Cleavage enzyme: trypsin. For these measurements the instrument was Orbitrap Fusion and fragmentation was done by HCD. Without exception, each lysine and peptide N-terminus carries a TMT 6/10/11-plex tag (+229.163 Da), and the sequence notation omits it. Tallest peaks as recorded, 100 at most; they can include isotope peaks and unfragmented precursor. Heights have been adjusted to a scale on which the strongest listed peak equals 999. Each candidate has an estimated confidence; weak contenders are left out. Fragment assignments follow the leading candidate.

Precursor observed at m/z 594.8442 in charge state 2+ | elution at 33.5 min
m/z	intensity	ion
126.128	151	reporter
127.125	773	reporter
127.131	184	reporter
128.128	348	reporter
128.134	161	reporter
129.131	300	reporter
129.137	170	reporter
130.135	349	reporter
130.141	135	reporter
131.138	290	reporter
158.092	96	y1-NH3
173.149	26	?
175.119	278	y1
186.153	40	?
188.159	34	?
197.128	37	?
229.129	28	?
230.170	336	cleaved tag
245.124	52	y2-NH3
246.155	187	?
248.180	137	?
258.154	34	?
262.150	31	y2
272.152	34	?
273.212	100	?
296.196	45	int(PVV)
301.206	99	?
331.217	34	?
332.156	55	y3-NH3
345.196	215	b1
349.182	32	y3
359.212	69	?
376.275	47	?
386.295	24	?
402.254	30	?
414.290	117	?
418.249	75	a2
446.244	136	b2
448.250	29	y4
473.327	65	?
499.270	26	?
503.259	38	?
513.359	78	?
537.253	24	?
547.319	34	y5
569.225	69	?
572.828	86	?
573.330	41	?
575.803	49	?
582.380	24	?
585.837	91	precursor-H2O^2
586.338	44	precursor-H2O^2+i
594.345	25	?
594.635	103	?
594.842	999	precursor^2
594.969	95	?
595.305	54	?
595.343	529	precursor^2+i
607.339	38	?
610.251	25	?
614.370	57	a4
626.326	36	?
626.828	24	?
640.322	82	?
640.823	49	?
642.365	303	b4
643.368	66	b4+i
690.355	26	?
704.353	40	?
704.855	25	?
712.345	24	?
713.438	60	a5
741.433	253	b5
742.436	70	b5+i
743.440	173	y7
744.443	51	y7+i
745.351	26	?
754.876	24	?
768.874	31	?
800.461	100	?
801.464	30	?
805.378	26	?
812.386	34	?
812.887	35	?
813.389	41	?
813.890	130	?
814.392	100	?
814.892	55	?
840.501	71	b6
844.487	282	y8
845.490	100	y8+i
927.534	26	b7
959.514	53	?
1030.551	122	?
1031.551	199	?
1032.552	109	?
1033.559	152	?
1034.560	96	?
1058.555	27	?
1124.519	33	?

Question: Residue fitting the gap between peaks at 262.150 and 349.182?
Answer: The peaks are 87.032 apart, matching serine (S) with residue mass 87.032.

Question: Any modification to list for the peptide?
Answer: The answer is no.

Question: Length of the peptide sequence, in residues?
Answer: Length: 9 residues.

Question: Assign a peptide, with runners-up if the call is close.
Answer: DTPVVVSSR (prob. 0.99)

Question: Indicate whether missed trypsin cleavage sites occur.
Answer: Count: 0.

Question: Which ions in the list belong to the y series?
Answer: y1, y2, y3, y4, y5, y7 and y8.

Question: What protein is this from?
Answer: L-dopachrome tautomerase yellow-f2 (yellow-f2, Q9VG08), residues 78 to 86.